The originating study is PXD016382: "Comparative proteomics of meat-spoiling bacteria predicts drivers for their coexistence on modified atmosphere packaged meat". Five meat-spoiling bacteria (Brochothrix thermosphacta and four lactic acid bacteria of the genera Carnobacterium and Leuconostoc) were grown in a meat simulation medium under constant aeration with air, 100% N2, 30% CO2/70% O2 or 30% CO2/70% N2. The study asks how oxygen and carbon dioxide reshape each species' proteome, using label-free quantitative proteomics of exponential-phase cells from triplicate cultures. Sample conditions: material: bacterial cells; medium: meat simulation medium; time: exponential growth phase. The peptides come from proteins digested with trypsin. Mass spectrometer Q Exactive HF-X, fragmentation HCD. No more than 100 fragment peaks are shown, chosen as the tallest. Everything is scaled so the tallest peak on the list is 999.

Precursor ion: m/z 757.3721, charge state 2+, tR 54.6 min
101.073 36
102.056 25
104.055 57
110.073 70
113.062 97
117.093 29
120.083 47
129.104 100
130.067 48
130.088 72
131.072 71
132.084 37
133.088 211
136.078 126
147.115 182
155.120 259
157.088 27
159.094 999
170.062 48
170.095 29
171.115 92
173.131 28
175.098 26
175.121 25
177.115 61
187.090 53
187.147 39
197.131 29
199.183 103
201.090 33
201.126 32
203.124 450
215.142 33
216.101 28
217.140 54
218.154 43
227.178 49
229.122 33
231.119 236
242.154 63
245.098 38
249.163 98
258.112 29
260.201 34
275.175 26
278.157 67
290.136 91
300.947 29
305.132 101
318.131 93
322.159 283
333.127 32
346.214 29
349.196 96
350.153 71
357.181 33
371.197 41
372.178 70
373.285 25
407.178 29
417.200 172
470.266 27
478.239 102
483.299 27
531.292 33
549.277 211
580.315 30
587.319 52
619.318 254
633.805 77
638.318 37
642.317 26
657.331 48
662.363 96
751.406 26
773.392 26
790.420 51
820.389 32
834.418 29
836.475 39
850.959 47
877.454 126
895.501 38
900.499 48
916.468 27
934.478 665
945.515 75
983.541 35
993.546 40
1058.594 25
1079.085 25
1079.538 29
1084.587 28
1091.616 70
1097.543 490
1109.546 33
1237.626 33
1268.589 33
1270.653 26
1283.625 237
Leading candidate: VMWYGSQIAEAMK [firm]
Theoretical neutral mass: 1512.7105 Da
Share of listed intensity explained: 61%
Bond coverage: 11 of 12
Taxon: Carnobacterium maltaromaticum
Neutral mass: 1512.730 Da
Order not fixed by the main ion series: V1-M2
Peak labels: Q immonium = 101.07, E immonium = 102.06, M immonium = 104.06, y1-H2O = 129.10, y1-NH3 = 130.09, Y immonium = 136.08, y1 = 147.12, W immonium = 159.09, internal AE = 201.09, a2 = 203.12, internal SQ = 216.10, b2 = 231.12, internal QI = 242.15, y2 = 278.16, internal MW-CO = 290.14, internal MW = 318.13, internal WY-CO = 322.16, y3 = 349.20, internal WY = 350.15, internal WYG = 407.18, b3 = 417.20, y4 = 478.24, y5 = 549.28, y11-NH3^2 = 633.81, y11^2 = 642.32, y6 = 662.36, y7-NH3 = 773.39, y7 = 790.42, y8 = 877.45, y9-H2O = 916.47, y9 = 934.48, y10-H2O = 1079.54, y10 = 1097.54, y11 = 1283.63